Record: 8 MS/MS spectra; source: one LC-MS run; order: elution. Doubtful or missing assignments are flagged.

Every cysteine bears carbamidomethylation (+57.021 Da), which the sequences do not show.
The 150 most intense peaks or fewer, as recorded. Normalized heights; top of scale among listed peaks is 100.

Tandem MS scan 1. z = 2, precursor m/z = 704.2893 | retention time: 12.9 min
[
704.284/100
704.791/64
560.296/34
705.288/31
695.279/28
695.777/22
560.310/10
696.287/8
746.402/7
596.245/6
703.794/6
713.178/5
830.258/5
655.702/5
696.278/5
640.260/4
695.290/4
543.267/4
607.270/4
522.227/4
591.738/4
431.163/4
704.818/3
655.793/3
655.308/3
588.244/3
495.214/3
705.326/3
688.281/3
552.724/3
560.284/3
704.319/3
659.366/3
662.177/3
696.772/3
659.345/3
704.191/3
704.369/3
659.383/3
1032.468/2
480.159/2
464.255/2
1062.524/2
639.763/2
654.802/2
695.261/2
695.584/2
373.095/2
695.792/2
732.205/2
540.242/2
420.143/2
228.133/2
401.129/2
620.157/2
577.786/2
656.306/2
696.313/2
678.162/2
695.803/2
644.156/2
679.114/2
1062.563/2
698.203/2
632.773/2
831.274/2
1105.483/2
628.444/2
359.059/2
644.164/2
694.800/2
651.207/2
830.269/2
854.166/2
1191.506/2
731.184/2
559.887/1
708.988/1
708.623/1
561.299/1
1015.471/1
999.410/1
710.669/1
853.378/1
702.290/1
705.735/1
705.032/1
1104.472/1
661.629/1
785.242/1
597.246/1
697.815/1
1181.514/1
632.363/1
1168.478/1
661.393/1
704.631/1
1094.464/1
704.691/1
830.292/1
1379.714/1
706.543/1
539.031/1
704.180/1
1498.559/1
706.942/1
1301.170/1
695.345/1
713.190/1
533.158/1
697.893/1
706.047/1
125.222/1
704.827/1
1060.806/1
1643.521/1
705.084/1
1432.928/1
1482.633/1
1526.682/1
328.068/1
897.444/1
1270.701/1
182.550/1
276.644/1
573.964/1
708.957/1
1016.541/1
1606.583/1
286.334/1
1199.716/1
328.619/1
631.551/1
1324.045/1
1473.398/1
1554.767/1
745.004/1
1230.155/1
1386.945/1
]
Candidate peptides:
* ESSDY(ph)SVPCKR (99%)
Molecular formula: C54H87N16O24PS
Error: +7.3 ppm
Intensity explained: 40%
Bonds covered: 7 of 10
Assigned peaks: 401.129 (b4-H2O+), 495.214 (y7++), 543.267 (y4-NH3+), 552.724 (y8++), 560.296 (y4+), 561.299 (y4+ isotope), 596.245 (y9++), 639.763 (y10++), 644.156 (b5-H2O+), 655.308 (prec-H3PO4++), 659.366 (y5+), 662.177 (b5+), 695.279 (prec-H2O++), 704.284 (prec++), 731.184 (b6-H2O+), 746.402 (y6+), 830.258 (b7-H2O+), 1104.472 (y8+), 1191.506 (y9+)

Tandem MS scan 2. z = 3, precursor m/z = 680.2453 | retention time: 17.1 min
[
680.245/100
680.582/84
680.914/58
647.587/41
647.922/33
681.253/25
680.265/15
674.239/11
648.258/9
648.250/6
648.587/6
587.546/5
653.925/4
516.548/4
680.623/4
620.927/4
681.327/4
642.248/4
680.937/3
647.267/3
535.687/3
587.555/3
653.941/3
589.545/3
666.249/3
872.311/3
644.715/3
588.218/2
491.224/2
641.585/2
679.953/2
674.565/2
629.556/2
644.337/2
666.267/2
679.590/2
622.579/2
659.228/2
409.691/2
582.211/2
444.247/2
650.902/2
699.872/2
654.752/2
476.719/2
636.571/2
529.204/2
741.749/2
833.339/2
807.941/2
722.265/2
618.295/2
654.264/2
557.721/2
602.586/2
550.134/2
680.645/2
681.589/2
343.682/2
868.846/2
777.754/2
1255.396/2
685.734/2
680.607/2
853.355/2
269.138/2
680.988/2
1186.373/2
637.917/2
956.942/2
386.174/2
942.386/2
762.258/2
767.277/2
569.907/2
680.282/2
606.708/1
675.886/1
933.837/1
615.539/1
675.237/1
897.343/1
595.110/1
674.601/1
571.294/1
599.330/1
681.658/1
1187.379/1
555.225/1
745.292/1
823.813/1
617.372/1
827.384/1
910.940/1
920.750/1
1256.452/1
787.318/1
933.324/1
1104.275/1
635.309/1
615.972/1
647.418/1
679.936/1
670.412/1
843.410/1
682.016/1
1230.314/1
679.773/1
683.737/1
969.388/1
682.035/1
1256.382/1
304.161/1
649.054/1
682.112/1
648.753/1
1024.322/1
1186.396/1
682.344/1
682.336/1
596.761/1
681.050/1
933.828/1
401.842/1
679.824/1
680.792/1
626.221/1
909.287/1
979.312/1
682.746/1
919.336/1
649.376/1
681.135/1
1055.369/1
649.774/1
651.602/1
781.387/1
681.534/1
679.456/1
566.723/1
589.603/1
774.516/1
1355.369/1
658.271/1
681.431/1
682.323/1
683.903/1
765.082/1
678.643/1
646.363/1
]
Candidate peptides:
* YDDYRDY(ph)DS(ph)PERER (25%)
* YDDY(ph)RDYDS(ph)PERER (25%)
* Y(ph)DDYRDYDS(ph)PERER (10%)
* something else (40%)
Too few site-determining ions to place the modification firmly.
Assigned peaks (best match): 304.161 (y2+), 343.682 (y5++), 571.294 (y4-H2O+), 587.546 (y12+++), 647.587 (prec-H3PO4+++), 647.922 (prec-H3PO4+++ isotope), 648.258 (prec-H3PO4+++ 2nd isotope), 674.239 (prec-H2O+++), 674.565 (prec-NH3+++), 680.245 (prec+++), 680.582 (prec+++ isotope), 853.355 (y6+), 872.311 (y12-NH3++), 1186.373 (b8+), 1187.379 (b8+ isotope), 1255.396 (b9-H3PO4+)

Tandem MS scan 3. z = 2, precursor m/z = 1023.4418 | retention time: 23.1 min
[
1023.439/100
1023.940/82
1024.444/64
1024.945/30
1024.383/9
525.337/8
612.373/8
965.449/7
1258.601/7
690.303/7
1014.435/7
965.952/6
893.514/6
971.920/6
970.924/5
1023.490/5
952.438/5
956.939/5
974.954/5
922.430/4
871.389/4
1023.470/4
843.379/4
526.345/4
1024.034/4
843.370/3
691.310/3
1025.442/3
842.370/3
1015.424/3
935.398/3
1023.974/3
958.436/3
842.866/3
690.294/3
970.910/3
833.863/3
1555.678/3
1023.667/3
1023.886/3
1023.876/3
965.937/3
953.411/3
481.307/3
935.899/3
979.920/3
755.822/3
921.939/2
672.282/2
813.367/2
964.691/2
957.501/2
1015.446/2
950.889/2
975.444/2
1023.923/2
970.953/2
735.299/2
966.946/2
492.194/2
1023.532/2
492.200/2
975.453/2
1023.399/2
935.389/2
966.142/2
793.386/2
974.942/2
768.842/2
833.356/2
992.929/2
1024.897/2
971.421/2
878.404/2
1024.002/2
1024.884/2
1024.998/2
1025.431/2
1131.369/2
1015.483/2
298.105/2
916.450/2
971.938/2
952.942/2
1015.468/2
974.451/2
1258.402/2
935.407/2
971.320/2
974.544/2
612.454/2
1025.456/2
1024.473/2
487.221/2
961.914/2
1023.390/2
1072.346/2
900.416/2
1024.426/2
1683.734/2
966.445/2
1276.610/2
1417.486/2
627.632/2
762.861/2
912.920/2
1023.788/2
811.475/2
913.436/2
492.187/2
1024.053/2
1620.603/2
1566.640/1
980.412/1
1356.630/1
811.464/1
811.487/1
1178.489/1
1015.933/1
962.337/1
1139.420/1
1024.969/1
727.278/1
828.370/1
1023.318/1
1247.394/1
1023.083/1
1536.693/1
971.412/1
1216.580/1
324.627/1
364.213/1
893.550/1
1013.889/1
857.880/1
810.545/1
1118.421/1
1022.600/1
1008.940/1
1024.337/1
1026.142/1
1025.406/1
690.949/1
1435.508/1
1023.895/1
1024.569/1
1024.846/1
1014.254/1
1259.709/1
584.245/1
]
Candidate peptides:
* KPVTVSPTT(ph)PTS(ph)PTEGEAS (55%)
* KPVTVSPT(ph)TPTS(ph)PTEGEAS (15%)
* KPVTVSPTT(ph)PT(ph)SPTEGEAS (10%)
Too few site-determining ions to place the modification firmly.
Assigned peaks (best match): 492.194 (y5+), 525.337 (b5+), 526.345 (b5+ isotope), 612.373 (b6+), 672.282 (y7-H2O+), 690.294 (y7+), 768.842 (b14-H2O++), 793.386 (b15-H3PO4++), 833.356 (b15-H2O++), 833.863 (b15-NH3++), 842.370 (b15++), 842.866 (b15++ isotope), 843.370 (b15++ 2nd isotope), 893.514 (b9-H3PO4+), 921.939 (b18-H3PO4++), 935.398 (b17++), 935.899 (b17++ isotope), 961.914 (b18-H2O++), 970.924 (b18++), 974.451 (prec-H3PO4++), 1014.435 (prec-H2O++), 1023.439 (prec++), 1258.601 (b12-H3PO4+), 1536.693 (b14-H2O+), 1620.603 (y15+), 1683.734 (b15+)

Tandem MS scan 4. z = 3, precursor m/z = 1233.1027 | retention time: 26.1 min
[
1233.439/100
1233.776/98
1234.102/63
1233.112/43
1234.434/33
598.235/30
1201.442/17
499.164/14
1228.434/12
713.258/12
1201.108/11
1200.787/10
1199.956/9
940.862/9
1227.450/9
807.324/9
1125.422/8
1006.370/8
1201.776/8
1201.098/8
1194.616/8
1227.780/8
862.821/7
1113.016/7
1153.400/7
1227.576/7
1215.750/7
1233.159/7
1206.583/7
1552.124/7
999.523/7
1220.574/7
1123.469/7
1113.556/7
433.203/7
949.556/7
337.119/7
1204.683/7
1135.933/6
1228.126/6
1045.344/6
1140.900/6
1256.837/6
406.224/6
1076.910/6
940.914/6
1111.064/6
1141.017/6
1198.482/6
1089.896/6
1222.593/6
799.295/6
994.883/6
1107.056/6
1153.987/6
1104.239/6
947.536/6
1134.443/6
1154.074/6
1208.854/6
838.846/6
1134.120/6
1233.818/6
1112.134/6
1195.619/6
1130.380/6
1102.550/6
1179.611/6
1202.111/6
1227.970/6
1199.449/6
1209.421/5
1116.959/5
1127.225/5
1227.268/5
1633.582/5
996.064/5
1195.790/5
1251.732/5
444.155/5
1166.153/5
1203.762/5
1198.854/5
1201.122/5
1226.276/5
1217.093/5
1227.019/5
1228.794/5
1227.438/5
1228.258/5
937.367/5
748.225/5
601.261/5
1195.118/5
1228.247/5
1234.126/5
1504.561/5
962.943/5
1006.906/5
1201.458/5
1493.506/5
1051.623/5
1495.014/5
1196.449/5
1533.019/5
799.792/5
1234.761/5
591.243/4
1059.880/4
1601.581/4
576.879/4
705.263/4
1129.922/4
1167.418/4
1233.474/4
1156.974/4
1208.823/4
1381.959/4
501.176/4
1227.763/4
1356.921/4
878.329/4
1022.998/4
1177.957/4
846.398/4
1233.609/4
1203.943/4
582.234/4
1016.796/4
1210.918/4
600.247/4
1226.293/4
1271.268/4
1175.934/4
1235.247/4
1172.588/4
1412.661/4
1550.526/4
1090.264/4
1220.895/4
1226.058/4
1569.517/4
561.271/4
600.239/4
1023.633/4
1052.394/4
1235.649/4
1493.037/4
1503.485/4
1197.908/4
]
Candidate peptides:
* (pyro)-QEEEVDY(ph)ESEEEEEREGEENDDEDMQEER (70%)
* (pyro)-QEEEVDYES(ph)EEEEEREGEENDDEDMQEER (20%)
Too few site-determining ions to place the modification firmly.
Assigned peaks (best match): 433.203 (y3+), 499.164 (b4+), 561.271 (y4+), 598.235 (b5+), 705.263 (y11++), 713.258 (b6+), 807.324 (y6+), 862.821 (y14++), 940.862 (y15++), 1125.422 (y18-H2O++), 1209.421 (b19++), 1227.438 (prec-NH3+++), 1227.763 (prec-NH3+++ isotope), 1493.037 (y23++), 1495.014 (b24-NH3++), 1503.485 (b24++), 1550.526 (y24++)

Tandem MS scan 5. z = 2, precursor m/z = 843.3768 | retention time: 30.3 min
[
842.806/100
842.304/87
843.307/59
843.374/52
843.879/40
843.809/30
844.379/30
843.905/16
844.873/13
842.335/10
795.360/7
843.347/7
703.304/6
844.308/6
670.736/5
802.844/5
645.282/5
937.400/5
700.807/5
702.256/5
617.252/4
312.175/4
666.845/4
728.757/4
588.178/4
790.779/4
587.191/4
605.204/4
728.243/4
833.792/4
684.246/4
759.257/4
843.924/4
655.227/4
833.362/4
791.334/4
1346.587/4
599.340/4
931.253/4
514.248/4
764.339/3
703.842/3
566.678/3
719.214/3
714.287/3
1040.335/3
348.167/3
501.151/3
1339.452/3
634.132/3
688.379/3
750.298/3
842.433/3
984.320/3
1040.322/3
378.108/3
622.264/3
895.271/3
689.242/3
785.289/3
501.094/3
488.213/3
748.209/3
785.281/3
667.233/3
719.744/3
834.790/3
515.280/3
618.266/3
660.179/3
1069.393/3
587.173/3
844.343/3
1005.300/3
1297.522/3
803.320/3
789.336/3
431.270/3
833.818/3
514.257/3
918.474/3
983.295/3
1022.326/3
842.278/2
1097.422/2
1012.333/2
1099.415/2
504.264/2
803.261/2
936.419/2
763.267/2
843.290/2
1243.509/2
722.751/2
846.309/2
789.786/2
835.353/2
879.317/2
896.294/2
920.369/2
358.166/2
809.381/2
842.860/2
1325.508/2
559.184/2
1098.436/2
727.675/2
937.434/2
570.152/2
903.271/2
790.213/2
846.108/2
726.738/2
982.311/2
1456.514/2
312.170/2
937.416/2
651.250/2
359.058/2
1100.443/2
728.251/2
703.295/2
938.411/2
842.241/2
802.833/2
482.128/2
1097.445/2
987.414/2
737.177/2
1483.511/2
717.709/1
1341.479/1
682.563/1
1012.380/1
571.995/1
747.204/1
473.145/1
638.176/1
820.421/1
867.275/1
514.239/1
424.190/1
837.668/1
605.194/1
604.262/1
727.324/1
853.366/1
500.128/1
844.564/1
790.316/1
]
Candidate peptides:
* SAQHY(ph)TETALDEIK (80%)
* S(ph)AQHYTETALDEIK (10%)
Too few site-determining ions to place the modification firmly.
Assigned peaks (best match): 424.190 (b4+), 504.264 (y4+), 599.340 (y5-H2O+), 667.233 (b5+), 688.379 (y6+), 764.339 (y12++), 791.334 (y13-NH3++), 843.374 (prec++), 843.879 (prec++ isotope), 879.317 (b7-H2O+), 918.474 (y8+), 1069.393 (b9+), 1297.522 (b11+)

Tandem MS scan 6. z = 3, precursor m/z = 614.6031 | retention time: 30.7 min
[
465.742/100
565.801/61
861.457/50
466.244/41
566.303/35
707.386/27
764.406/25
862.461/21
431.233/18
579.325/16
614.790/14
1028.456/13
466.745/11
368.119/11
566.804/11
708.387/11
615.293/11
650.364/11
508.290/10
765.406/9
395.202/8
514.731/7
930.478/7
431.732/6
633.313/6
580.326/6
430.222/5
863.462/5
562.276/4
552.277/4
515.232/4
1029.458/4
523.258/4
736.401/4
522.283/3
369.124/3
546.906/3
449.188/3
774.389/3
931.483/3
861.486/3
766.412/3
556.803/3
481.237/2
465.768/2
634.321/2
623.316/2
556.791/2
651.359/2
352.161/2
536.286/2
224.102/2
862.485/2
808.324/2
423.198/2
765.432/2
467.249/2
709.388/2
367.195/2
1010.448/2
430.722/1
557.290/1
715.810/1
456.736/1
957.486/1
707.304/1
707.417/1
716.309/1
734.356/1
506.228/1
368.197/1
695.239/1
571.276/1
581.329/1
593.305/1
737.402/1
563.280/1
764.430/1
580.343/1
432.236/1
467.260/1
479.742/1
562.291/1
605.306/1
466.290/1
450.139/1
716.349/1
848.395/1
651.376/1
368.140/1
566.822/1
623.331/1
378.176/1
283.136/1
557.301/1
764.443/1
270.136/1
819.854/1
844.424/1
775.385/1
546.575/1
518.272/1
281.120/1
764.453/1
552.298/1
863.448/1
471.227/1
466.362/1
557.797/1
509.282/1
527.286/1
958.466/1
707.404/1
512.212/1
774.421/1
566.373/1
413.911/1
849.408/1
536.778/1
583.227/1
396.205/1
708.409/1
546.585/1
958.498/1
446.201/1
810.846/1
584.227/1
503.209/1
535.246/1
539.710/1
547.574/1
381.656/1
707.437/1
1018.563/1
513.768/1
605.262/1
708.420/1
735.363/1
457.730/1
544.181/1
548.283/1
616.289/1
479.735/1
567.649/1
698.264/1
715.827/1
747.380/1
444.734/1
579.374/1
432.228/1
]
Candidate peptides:
* DAPQPY(ph)ELNTAINCR (85%)
* something else (15%)
Molecular formula: C74H117N22O29PS
Error: +3.2 ppm
Intensity explained: 3%
Bonds covered: 6 of 14
Assigned peaks: 449.188 (y3+), 562.276 (y4+), 563.280 (y4+ isotope), 633.313 (y5+), 634.321 (y5+ isotope), 715.810 (y11++), 716.309 (y11++ isotope), 716.349 (y6-H2O+), 734.356 (y6+), 735.363 (y6+ isotope), 819.854 (y13-NH3++), 848.395 (y7+)

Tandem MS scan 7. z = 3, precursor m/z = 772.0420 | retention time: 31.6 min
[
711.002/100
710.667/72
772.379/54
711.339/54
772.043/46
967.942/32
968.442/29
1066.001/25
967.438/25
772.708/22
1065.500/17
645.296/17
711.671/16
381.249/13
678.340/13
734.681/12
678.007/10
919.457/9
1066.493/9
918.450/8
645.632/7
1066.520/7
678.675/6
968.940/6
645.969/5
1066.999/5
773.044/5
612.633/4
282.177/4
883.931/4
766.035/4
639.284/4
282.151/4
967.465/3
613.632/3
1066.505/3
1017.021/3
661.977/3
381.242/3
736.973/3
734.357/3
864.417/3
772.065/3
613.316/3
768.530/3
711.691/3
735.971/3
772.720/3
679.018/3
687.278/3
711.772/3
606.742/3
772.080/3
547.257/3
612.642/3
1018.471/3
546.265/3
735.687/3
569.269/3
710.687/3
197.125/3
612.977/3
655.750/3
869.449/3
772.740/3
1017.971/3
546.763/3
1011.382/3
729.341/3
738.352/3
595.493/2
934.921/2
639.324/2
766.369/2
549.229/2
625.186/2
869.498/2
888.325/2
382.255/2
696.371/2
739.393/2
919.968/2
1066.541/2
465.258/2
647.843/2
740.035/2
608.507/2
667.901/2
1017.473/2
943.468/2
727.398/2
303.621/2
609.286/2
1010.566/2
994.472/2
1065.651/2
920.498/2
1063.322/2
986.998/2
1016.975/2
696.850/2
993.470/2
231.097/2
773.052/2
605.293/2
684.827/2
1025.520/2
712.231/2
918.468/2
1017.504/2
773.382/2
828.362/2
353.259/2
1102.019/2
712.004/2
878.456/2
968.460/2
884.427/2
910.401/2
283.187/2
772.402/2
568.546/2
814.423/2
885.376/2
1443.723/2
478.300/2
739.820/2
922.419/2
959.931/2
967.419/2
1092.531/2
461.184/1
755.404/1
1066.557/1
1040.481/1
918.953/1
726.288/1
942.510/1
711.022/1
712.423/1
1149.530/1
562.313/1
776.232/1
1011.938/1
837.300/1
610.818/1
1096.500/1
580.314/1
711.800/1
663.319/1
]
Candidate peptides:
* LAPVPS(ph)PEPQKPAPVSPES(ph)VK (65%)
* LAPVPS(ph)PEPQKPAPVS(ph)PESVK (30%)
Too few site-determining ions to place the modification firmly.
Assigned peaks (best match): 282.177 (b3+), 381.249 (b4+), 382.255 (b4+ isotope), 478.300 (b5+), 639.284 (y5+), 645.296 (b6+), 687.278 (internal PVPS(ph)PE), 696.850 (b13++), 710.667 (y19+++), 711.002 (y19+++ isotope), 711.339 (y19+++ 2nd isotope), 711.671 (y19+++ 3rd isotope), 727.398 (y7-H3PO4+), 739.393 (prec-H3PO4+++), 766.035 (prec-H2O+++), 766.369 (prec-H2O+++ isotope), 772.043 (prec+++), 772.379 (prec+++ isotope), 772.708 (prec+++ 2nd isotope), 772.720 (prec+++ 2nd isotope), 773.044 (prec+++ 3rd isotope), 773.052 (prec+++ 3rd isotope), 878.456 (b17-NH3++), 910.401 (y16-NH3++), 918.450 (y17-H3PO4++), 918.953 (y17-H3PO4++ isotope), 922.419 (y8+), 967.438 (y17++), 967.942 (y17++ isotope), 968.442 (y17++ 2nd isotope), 968.940 (y17++ 3rd isotope), 993.470 (y9+), 994.472 (y9+ isotope), 1016.975 (y18++), 1017.473 (y18++ isotope), 1017.971 (y18++ 2nd isotope), 1018.471 (y18++ 3rd isotope), 1065.500 (y19++), 1066.001 (y19++ isotope), 1066.505 (y19++ 2nd isotope), 1096.500 (b10+), 1443.723 (y13+)

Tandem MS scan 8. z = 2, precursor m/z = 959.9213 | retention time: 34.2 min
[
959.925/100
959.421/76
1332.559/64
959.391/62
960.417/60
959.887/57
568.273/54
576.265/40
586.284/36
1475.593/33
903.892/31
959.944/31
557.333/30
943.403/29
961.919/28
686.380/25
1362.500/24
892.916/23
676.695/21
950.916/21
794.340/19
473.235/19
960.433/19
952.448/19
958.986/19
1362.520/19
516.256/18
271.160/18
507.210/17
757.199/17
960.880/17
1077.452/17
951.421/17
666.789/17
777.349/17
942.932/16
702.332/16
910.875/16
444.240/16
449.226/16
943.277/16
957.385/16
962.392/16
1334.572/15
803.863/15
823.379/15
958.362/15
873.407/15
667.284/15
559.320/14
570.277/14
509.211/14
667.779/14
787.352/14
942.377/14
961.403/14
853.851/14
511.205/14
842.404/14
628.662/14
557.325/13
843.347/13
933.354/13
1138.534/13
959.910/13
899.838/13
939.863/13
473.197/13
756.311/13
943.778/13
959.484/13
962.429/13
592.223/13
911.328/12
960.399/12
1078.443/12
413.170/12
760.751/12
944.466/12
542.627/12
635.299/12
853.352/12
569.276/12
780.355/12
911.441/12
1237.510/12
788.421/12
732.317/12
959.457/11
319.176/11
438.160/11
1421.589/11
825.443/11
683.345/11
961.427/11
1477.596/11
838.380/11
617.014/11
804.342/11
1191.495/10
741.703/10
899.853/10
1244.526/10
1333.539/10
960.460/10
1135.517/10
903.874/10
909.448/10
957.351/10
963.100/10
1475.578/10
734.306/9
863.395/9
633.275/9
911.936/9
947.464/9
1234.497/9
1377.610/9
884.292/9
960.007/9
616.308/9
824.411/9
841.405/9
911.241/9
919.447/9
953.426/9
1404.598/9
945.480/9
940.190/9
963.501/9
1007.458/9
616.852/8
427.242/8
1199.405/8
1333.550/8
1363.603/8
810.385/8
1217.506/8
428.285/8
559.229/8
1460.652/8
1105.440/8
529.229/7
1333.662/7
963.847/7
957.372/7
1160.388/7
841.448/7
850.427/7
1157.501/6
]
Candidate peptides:
* TITQIEEFS(ph)DVNEGEK (90%)
Molecular formula: C78H124N19O35P
Error: +1.9 ppm
Intensity explained: 15%
Bonds covered: 6 of 15
Assigned peaks: 444.240 (b4+), 557.333 (b5+), 559.229 (y5-NH3+), 576.265 (y5+), 686.380 (b6+), 803.863 (y14-H3PO4++), 944.466 (b8-H2O+), 950.916 (prec-H2O++), 951.421 (prec-H2O++ isotope), 957.351 (y8+), 959.925 (prec++), 1244.526 (b10+), 1362.500 (y11+), 1377.610 (y12-H3PO4+), 1475.593 (y12+)

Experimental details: Biological source: Homo sapiens. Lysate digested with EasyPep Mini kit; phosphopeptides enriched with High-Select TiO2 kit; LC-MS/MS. The sample: strain: HEK293T; material: cell lysate; extract: TiO2 phosphopeptide enrichment. The digest was prepared with trypsin.